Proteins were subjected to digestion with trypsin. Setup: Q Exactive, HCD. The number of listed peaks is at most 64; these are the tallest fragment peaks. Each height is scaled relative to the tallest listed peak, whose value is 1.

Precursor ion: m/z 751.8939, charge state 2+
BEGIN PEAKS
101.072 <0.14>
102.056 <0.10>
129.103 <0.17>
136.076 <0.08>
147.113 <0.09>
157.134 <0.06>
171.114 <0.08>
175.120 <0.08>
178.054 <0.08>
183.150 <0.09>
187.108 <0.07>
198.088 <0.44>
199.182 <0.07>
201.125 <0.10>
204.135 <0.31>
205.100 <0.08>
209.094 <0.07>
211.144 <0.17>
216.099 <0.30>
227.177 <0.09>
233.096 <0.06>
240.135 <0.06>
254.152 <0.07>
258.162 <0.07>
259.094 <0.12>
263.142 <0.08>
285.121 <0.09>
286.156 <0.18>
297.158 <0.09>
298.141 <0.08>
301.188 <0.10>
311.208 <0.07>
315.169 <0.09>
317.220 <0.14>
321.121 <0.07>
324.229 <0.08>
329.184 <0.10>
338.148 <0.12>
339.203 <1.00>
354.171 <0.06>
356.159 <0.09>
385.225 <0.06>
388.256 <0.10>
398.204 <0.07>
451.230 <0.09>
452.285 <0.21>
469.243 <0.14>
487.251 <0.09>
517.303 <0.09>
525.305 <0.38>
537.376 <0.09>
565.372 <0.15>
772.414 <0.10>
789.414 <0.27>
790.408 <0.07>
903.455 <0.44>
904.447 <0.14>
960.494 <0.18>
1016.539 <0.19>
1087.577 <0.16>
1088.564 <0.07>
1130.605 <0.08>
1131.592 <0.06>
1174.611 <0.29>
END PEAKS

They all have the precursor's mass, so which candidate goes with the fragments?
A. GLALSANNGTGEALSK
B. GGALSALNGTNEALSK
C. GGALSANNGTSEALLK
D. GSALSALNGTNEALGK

Candidate D. Per candidate, the matched b and y ions number 2 for A, 1 for B, 1 for C and 13 for D.

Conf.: near certain
Annotation: 147.113 y1 | 204.135 y2 | 317.220 y3 | 388.256 y4 | 517.303 y5 | 789.414 y8 | 903.455 y9 | 1016.539 y10 | 1087.577 y11 | 1174.611 y12 | 216.099 b3 | 329.184 b4 | 487.251 b6 | 129.103 y1-H2O | 187.108 y2-NH3 | 198.088 b3-H2O | 398.204 b5-H2O | 469.243 b6-H2O | 301.188 a4 | 102.056 imm. E